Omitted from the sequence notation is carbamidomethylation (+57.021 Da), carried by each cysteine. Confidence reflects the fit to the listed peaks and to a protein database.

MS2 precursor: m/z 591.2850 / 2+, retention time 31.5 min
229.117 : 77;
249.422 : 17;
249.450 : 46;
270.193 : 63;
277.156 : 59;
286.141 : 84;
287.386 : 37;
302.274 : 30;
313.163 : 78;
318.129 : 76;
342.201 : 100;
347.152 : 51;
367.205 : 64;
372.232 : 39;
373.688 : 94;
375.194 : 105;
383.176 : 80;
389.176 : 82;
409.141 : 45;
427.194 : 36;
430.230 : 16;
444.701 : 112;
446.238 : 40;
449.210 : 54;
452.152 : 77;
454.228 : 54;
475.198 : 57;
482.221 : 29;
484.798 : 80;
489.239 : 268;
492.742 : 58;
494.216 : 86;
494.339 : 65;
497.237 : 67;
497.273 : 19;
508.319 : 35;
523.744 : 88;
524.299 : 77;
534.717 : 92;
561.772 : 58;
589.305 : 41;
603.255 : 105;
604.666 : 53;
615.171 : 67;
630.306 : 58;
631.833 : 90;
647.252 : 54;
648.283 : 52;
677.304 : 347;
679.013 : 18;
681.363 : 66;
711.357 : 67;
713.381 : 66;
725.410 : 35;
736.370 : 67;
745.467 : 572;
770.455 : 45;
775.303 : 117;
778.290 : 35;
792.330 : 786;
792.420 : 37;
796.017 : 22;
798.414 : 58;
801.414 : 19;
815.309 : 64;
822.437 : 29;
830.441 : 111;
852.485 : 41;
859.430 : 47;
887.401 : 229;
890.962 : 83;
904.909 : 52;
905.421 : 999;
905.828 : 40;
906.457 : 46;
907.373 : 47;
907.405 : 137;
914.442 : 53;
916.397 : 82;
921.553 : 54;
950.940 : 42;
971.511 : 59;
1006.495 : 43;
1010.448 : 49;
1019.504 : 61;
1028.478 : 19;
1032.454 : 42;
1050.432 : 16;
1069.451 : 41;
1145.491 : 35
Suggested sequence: YILDGMNAER
How sure: 99%
Runners-up: none in contention
Calculated monoisotopic mass: 1180.5547 Da | Explained intensity: 41% | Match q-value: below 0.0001 | Species: Caulobacter vibrioides | Order taken from the database: Y1-I2, G5-M6, A8-R10
Fragment matches: 277.156 -> b2, 286.141 -> internal LDG, 342.201 -> internal ILD, 372.232 -> b3-H2O, 375.194 -> y3, 444.701 -> y8-NH3++, 489.239 -> y4, 603.255 -> y5-NH3, 677.304 -> y6, 775.303 -> y7-NH3, 792.330 -> y7, 887.401 -> y8-H2O, 905.421 -> y8

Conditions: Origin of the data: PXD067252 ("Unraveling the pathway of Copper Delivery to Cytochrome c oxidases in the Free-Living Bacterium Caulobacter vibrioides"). organism=Caulobacter vibrioides NA1000. The sample: strain: NA1000; material: whole cells. Proteins were digested with trypsin. The instrument was timsTOF Pro.